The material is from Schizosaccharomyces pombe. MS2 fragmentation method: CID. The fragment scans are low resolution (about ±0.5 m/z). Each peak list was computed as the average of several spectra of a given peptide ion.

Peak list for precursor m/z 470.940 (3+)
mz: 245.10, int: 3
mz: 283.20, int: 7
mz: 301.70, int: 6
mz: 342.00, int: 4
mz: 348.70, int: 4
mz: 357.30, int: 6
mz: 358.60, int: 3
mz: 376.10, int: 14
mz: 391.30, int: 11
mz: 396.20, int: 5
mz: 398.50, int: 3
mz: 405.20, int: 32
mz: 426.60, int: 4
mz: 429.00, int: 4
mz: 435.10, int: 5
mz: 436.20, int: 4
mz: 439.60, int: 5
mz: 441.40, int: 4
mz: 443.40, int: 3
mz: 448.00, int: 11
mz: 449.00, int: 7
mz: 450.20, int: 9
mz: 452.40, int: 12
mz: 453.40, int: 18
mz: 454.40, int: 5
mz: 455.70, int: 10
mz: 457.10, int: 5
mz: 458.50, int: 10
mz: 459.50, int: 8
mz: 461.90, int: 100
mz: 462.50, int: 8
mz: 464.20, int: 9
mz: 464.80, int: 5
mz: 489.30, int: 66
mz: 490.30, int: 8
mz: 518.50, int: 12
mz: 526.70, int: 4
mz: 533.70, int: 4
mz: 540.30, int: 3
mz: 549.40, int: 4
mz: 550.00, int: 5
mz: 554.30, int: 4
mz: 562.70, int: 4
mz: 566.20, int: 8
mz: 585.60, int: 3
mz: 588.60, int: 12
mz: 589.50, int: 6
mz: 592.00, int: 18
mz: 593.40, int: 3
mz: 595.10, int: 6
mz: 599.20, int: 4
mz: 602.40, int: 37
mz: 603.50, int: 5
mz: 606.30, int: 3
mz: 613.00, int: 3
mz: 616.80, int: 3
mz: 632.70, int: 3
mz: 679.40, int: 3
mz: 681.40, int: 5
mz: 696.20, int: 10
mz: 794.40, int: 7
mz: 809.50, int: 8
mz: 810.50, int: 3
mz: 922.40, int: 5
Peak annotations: 376.10: y3 +NSR; 489.30: y4 +I; 602.40: y5 +L; 592.00: y10²⁺; 357.30: b3 +DLK; 348.70: b6²⁺ +PQN; 809.50: b7 +L; 405.20: b7²⁺; 461.90: b8²⁺ +L; 518.50: b9²⁺ +I; 490.30: y4 iso1; 603.50: y5 iso1; 810.50: b7 iso1
Match: DLKPQNLLINSR
Match probability: 0.99
Bond coverage: 6 of 11 | Protein match: Serine/threonine-protein kinase pef1 (pef1, O74456) | Position in protein: 126-137 | Species: Schizosaccharomyces pombe | Stretches of unproven order: D1-L2, P4-N6, N10-R12